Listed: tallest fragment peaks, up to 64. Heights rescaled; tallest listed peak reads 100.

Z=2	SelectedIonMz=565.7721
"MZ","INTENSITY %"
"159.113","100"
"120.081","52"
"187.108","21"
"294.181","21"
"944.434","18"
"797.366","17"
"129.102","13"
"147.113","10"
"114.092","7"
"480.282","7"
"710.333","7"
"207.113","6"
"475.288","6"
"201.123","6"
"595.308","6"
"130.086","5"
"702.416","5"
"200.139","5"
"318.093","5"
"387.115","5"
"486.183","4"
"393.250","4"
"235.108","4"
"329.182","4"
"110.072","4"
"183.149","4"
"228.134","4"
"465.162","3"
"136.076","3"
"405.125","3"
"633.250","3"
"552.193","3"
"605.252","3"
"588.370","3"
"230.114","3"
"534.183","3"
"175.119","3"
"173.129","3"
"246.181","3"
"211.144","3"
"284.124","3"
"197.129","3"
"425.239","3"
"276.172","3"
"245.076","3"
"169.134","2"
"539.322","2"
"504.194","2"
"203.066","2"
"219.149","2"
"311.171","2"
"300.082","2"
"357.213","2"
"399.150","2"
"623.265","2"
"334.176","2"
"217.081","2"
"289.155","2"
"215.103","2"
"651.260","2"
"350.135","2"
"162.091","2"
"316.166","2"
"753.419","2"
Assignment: SVFSDDSVFK
Confidence: 99%
Elemental formula: C51H75N11O18
Calculated mass: 1129.5292 Da
Mass error: +0.4 ppm
Bonds covered: 8 of 9
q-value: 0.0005
Precursor neutral mass: 1129.530 Da
Identified fragments: 147.113 is y1; 294.181 is y2; 393.250 is y3; 480.282 is y4; 595.308 is y5; 710.333 is y6; 797.366 is y7; 944.434 is y8; 187.108 is b2; 334.176 is b3; 651.260 is b6; 129.102 is y1-H2O; 130.086 is y1-NH3; 276.172 is y2-H2O; 289.155 is y5-H2O^2+; 316.166 is b3-H2O; 633.250 is b6-H2O; 159.113 is a2; 623.265 is a6; 203.066 is SD internal; 207.113 is FS-CO internal; 235.108 is FS internal; 300.082 is SDD-H2O internal; 318.093 is SDD internal; 350.135 is FSD internal; 405.125 is SDDS internal; 465.162 is FSDD internal; 120.081 is imm F

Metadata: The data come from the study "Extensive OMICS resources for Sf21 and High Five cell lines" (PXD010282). Species listed for the study: Spodoptera frugiperda and Trichoplusia ni. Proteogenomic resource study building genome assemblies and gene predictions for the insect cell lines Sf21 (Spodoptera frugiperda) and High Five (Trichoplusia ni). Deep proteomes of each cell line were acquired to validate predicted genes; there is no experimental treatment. The proteins had been digested by trypsin. Note that fragments of known charge are reported as if singly charged.